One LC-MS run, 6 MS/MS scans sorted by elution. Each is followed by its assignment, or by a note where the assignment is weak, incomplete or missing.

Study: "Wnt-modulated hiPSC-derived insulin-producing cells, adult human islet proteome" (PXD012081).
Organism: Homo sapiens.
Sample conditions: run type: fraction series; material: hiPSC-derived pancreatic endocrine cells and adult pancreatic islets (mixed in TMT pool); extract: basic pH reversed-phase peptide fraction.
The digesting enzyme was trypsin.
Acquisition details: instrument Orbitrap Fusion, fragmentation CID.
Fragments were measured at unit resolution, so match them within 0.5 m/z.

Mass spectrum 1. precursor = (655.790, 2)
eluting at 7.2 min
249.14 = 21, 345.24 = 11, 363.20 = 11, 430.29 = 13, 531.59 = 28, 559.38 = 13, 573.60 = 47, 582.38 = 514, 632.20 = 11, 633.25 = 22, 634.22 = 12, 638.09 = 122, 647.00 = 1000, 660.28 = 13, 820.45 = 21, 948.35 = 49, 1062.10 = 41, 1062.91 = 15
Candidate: (tmt)-AETEC(cam)QNTE
ID confidence: 99%
PTMs: a TMT 6/10/11-plex tag on the N-terminus and carbamidomethylation on C5
Theoretical neutral mass: 1309.5659 Da
Bonds covered: 5 of 8
Precursor neutral mass: 1309.565 Da
Fragment assignments: 249.14 is y2; 363.20 is y3; 430.29 is b2; 633.25 is y5-H2O; 647.00 is prec-H2O^2; 660.28 is b4; 820.45 is b5; 948.35 is b6

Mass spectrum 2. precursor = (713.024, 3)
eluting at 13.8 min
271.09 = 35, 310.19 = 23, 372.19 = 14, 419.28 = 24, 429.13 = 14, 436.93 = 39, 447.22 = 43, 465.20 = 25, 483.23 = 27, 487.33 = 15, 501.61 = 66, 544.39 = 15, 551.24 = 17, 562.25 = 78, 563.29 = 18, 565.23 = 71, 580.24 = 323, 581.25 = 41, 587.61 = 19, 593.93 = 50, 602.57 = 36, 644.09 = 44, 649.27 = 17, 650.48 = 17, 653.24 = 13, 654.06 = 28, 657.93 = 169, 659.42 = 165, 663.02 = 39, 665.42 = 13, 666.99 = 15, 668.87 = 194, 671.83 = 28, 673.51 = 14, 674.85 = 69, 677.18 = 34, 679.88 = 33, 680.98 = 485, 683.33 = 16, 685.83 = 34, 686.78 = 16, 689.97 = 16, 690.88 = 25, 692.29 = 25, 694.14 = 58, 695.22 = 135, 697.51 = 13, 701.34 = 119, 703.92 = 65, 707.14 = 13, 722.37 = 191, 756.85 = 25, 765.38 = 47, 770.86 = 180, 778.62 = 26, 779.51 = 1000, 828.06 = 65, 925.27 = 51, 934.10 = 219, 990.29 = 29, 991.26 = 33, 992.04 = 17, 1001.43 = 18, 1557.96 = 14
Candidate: (tmt)-K(tmt)VGEEQGQENPPDHD
ID confidence: 99%
PTMs: a TMT 6/10/11-plex tag on the N-terminus and a TMT 6/10/11-plex tag on K1
Theoretical neutral mass: 2136.0489 Da
Bonds covered: 8 of 14
Precursor neutral mass: 2136.050 Da
Fragment assignments: 271.09 is y2; 436.93 is b4^2; 465.20 is y4-H2O; 483.23 is y4; 562.25 is y5-H2O; 563.29 is y5-H2O+i; 580.24 is y5; 581.25 is y5+i; 593.93 is b7^2; 657.93 is b8^2; 668.87 is b14^3; 677.18 is y6-NH3; 694.14 is y6; 722.37 is b9^2; 770.86 is b10-NH3^2 or b10-H2O^2; 779.51 is b10^2; 828.06 is b11^2; 934.10 is b13^2; 990.29 is y9-H2O

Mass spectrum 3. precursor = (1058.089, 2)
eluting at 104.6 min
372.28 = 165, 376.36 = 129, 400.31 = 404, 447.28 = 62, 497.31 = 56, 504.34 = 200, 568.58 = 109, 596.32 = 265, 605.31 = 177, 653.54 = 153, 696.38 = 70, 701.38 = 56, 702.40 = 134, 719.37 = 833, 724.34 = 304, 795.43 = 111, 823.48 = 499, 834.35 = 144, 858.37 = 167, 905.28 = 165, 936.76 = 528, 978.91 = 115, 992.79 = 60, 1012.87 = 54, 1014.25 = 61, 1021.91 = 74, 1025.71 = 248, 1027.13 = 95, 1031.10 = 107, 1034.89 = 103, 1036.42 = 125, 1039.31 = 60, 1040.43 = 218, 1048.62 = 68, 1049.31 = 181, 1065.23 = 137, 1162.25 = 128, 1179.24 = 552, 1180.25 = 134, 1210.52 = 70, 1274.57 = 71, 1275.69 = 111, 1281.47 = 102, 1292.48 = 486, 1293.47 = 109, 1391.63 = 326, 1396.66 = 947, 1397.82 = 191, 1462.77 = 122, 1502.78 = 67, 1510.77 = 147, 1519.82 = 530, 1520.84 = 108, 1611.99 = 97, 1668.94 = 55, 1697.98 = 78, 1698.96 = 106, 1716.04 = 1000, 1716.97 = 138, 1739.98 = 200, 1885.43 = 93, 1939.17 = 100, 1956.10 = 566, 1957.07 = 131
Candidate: (tmt)-GLPVGAVINC(cam)ADNTGAK(tmt)
ID confidence: 99%
PTMs: a TMT 6/10/11-plex tag on the N-terminus, carbamidomethylation on C10 and a TMT 6/10/11-plex tag on K17
Theoretical neutral mass: 2114.1560 Da
Bonds covered: 15 of 16
Precursor neutral mass: 2114.163 Da
Fragment assignments: 372.28 is a2; 376.36 is y1; 400.31 is b2; 447.28 is y2; 497.31 is b3; 504.34 is y3; 596.32 is b4; 605.31 is y4; 653.54 is b5; 701.38 is y5-H2O; 702.40 is y5-NH3; 719.37 is y5; 724.34 is b6; 795.43 is a7; 823.48 is b7; 834.35 is y6; 858.37 is y15^2; 905.28 is y7; 936.76 is b8; 1048.62 is y8-NH3; 1049.31 is prec-H2O^2; 1065.23 is y8; 1179.24 is y9; 1180.25 is y9+i; 1210.52 is b10; 1274.57 is y10-H2O; 1275.69 is y10-NH3; 1281.47 is b11; 1292.48 is y10; 1293.47 is y10+i; 1391.63 is y11; 1396.66 is b12; 1397.82 is b12+i; 1462.77 is y12; 1502.78 is y13-NH3; 1510.77 is b13; 1519.82 is y13; 1520.84 is y13+i; 1611.99 is b14; 1668.94 is b15; 1697.98 is y15-H2O; 1698.96 is y15-NH3; 1716.04 is y15; 1716.97 is y15+i; 1739.98 is b16

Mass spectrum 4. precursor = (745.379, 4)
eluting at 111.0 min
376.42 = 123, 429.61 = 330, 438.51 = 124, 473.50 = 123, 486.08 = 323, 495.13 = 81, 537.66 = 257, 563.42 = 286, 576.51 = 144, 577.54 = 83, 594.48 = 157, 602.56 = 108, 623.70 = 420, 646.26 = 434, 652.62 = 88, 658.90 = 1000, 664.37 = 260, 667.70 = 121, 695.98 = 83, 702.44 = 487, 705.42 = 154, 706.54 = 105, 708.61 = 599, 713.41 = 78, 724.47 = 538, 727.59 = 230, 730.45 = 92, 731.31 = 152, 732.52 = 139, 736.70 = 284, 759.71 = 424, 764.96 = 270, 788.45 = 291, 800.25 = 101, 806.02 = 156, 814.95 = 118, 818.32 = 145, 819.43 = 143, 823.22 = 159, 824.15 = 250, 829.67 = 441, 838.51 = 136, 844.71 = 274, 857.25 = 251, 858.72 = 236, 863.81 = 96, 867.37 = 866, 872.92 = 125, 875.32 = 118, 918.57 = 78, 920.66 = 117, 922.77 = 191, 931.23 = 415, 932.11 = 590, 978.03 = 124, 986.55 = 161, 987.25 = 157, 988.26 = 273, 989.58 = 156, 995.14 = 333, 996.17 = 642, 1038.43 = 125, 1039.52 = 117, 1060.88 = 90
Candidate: (tmt)-M(ox)ADPQSIQESQNLSMFLANHNK(tmt) via the M+1 peak
ID confidence: 40%
Other candidates: (tmt)-M(ox)ADPQSIQESQN(deam)LSMFLANHNK(tmt) (15%); (tmt)-M(ox)ADPQSIQESQNLSMFLAN(deam)HNK(tmt) (10%); (tmt)-M(ox)ADPQSIQESQ(deam)NLSMFLANHNK(tmt) (10%); other (25%)
Precursor neutral mass: 2977.487 Da (M+1 peak)
Fragment assignments under the best match: 376.42 is y1; 563.42 is b3; 602.56 is y8^2; 759.71 is y11^2; 788.45 is b5; 844.71 is b13^2; 867.37 is y13^2; 875.32 is b6

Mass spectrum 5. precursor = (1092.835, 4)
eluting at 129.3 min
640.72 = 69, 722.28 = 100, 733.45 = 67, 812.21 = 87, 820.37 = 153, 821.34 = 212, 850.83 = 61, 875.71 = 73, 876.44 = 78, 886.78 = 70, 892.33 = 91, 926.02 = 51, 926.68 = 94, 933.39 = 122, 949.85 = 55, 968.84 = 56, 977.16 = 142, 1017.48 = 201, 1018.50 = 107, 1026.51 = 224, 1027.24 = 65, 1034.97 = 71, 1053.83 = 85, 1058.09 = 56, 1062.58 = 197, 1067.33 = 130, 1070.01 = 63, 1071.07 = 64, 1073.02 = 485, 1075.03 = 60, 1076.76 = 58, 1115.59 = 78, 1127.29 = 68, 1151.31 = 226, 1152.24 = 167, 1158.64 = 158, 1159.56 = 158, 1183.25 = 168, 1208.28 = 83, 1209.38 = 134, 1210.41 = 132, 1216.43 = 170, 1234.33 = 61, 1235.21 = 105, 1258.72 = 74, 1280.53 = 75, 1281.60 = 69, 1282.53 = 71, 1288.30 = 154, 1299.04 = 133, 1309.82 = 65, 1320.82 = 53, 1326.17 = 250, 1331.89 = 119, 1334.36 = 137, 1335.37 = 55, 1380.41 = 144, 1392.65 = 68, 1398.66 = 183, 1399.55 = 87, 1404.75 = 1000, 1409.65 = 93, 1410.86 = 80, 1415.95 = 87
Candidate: (tmt)-YLSEVASGDNK(tmt)QTTVSNSQQAYQEAFEISK(tmt)K(tmt) via the M+1 peak
ID confidence: 80%
Other candidates: (tmt)-YLSEVASGDNK(tmt)QTTVSN(deam)SQQAYQEAFEISK(tmt)K(tmt) (5%); other (15%)
Precursor neutral mass: 4367.311 Da (M+1 peak)
Fragment assignments under the best match: 640.72 is y7^2; 722.28 is b4; 733.45 is y2; 820.37 is y3; 821.34 is b5; 850.83 is y10^2; 892.33 is b6; 933.39 is y4; 977.16 is b14^2; 1017.48 is b15-H2O^2; 1026.51 is b15^2; 1058.09 is y14^2; 1062.58 is y5; 1070.01 is b16^2; 1073.02 is y22^3; 1151.31 is b9; 1152.24 is b9+i; 1158.64 is y16^2; 1208.28 is y17^2; 1209.38 is y6; 1280.53 is y7; 1281.60 is y7+i; 1334.36 is b21^2; 1392.65 is y8-NH3; 1409.65 is y8; 1415.95 is b22^2

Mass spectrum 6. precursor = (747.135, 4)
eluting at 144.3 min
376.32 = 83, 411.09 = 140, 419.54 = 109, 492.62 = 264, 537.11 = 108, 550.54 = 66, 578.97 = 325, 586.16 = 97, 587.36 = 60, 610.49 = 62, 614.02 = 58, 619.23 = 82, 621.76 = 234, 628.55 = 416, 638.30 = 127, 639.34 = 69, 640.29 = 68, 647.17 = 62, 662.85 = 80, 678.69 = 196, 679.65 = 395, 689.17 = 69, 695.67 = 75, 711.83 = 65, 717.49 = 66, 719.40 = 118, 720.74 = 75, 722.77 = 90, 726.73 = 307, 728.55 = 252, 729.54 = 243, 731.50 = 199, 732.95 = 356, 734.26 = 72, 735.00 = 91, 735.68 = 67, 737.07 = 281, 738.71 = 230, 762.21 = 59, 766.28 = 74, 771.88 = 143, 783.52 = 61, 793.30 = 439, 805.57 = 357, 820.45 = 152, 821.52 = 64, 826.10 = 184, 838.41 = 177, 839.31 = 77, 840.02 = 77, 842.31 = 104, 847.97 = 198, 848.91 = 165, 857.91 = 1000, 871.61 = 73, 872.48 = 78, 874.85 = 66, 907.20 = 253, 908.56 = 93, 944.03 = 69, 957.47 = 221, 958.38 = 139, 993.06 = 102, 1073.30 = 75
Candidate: (tmt)-GFGFVTYATVEEVDAAM(ox)N(deam)ARPHK(tmt)
ID confidence: 90%
PTMs: a TMT 6/10/11-plex tag on the N-terminus, oxidation on M17, deamidation on N18 and a TMT 6/10/11-plex tag on K23
Theoretical neutral mass: 2984.5108 Da
Bonds covered: 11 of 22
Precursor neutral mass: 2984.511 Da
Fragment assignments: 376.32 is y1; 550.54 is y7^2; 638.30 is b4; 639.34 is b4+i; 719.40 is b5-H2O or y11-H2O^2; 728.55 is y11^2; 793.30 is y12^2; 820.45 is b6-H2O or y5-NH3; 838.41 is b6; 839.31 is b6+i; 857.91 is y13^2; 907.20 is y14^2; 908.56 is b15^2; 944.03 is b16^2; 957.47 is y15^2; 993.06 is y16^2